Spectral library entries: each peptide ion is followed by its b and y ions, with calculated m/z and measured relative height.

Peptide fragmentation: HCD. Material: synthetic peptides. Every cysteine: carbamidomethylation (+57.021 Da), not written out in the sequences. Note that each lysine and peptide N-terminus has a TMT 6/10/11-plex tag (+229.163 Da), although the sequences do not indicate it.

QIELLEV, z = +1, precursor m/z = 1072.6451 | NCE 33
600.36 : 100% b3
713.44 : 81% b4
358.23 : 58% b1
826.52 : 50% b5
955.57 : 38% b6
471.31 : 34% b2
360.21 : 1% y3

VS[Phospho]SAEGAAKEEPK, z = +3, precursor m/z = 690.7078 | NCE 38
473.33 : 100% y2
329.24 : 46% b1
644.39 : 38% y8(2+)
787.94 : 25% y11(2+)
580.36 : 16% y6(2+)
602.37 : 16% y3
376.28 : 15% y1
731.41 : 14% y4
544.84 : 13% y5(2+)
744.43 : 13% y10(2+)
708.91 : 12% y9(2+)
615.88 : 7% y7(2+)
799.40 : 7% b11(2+)
496.24 : 5% b2
783.35 : 4% b5
654.31 : 3% b4
670.35 : 3% b9(2+)
734.88 : 3% b10(2+)
583.27 : 2% b3
840.37 : 1% b6
982.44 : 1% b8
1088.67 : 1% y5
1159.71 : 1% y6
1287.77 : 1% y8

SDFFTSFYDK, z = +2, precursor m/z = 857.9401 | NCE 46
432.23 : 100% b2
376.28 : 30% y1
579.30 : 27% b3
726.37 : 14% b4
317.20 : 13% b1
491.30 : 6% y2
827.41 : 6% b5
654.37 : 5% y3
914.45 : 4% b6
801.43 : 2% y4
888.47 : 1% y5
989.51 : 1% y6

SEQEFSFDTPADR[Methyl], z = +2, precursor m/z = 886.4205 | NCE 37
189.13 : 100% y1
573.30 : 91% y5
1199.54 : 50% b8
703.35 : 39% b4
574.30 : 38% b3
446.24 : 28% b2
850.41 : 20% b5
317.20 : 19% b1
937.45 : 19% b6
472.25 : 18% y4
922.43 : 12% y8
1069.49 : 12% y9
1300.59 : 9% b9
1198.54 : 8% y10
1084.51 : 6% b7
304.16 : 5% y2
688.33 : 5% y6
1326.60 : 5% y11
1583.71 : 5% b12
835.39 : 4% y7
1455.64 : 4% y12

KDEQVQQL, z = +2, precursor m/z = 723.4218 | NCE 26
657.87 : 100% b7(2+)
593.85 : 60% b6(2+)
529.82 : 20% b5(2+)
702.46 : 13% b2
1058.62 : 12% b5
1186.68 : 12% b6
260.16 : 9% y2
480.28 : 8% b4(2+)
388.22 : 6% y3
959.56 : 5% b4
587.43 : 3% b1
744.39 : 3% y6
487.29 : 2% y4
831.50 : 2% b3

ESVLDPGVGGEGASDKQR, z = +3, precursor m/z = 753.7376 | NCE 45
773.42 : 100% b5
446.24 : 59% b2
545.31 : 56% b3
175.12 : 54% y1
359.21 : 35% b1
658.40 : 26% b4
660.44 : 21% y3
1233.64 : 20% y10
330.72 : 19% y3(2+)
927.50 : 19% b7
743.89 : 14% y13(2+)
990.55 : 13% y7
495.78 : 10% y7(2+)
1486.78 : 9% y13
617.32 : 7% y10(2+)
775.46 : 6% y4
303.18 : 5% y2
870.48 : 5% b6
1176.62 : 5% y9
695.37 : 4% y12(2+)
1389.73 : 4% y12
666.86 : 3% y11(2+)
862.49 : 3% y5
431.75 : 2% y5(2+)

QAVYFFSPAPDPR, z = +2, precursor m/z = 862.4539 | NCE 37
272.17 : 100% y2
175.12 : 18% y1
528.33 : 18% b3
429.27 : 16% b2
691.40 : 15% b4
358.23 : 11% b1
838.47 : 11% b5
985.53 : 7% b6
1072.57 : 6% b7
1452.74 : 2% b11
1196.57 : 1% y10
1366.68 : 1% y12

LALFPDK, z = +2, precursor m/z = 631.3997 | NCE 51
414.29 : 100% b2
343.25 : 86% b1
376.28 : 43% y1
527.38 : 25% b3
588.36 : 20% y3
491.30 : 8% y2
735.42 : 5% y4
674.44 : 2% b4